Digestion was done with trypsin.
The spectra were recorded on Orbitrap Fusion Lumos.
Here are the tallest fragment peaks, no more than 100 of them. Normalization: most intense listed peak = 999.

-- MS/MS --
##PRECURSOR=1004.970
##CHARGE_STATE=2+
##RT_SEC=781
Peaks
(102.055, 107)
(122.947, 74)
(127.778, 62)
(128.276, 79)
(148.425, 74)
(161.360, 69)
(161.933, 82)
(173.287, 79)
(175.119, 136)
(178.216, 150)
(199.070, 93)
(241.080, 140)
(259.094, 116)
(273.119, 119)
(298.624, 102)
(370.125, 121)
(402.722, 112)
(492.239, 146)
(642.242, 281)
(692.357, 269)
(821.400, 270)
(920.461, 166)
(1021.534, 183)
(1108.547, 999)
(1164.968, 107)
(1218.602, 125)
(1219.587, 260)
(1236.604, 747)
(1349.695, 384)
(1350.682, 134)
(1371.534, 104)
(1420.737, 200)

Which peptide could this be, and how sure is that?
1. EEESNALQSTVESLTSER | very high

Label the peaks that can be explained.
1108.547 y10, 1236.604 y11, 1349.695 y12, 642.242 b6-H2O, 821.400 y7, 692.357 y6, 1219.587 y11-NH3, 1420.737 y13, 1021.534 y9, 920.461 y8, 492.239 y4, 241.080 b2-H2O, 175.119 y1, 1218.602 y11-H2O, 370.125 b3-H2O, 273.119 int. SNA, 259.094 b2, 102.055 a1

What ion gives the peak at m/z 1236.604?
The annotation at m/z 1236.604 is y11, which stands for the last 11 residues (QSTVESLTSER), charge 1+.